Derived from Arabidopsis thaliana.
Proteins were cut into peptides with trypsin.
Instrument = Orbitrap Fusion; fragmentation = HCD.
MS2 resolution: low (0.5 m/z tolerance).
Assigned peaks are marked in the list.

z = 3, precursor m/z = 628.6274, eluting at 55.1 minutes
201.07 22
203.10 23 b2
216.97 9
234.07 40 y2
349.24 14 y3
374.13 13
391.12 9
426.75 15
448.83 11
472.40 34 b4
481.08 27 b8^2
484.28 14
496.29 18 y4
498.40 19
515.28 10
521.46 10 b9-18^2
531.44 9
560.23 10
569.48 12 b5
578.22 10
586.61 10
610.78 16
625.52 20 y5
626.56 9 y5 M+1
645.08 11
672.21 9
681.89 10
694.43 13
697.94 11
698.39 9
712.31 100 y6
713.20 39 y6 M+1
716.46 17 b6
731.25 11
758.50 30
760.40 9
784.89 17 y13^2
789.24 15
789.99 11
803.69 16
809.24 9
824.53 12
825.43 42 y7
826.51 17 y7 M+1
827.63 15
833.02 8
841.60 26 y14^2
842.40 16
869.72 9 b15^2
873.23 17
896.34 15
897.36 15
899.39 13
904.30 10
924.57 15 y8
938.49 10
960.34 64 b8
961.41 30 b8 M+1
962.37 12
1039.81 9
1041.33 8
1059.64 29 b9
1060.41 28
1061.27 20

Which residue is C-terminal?
K, lysine.

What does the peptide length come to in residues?
16 residues.

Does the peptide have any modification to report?
Yes. Modification list: oxidation on M6.

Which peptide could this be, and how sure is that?
SDLRPM(ox)EDVLSEFDSK
Probability correct: 99%

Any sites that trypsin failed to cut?
Missed cleavages: none.

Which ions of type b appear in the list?
b2, b4, b5, b6, b8, b9 and b15.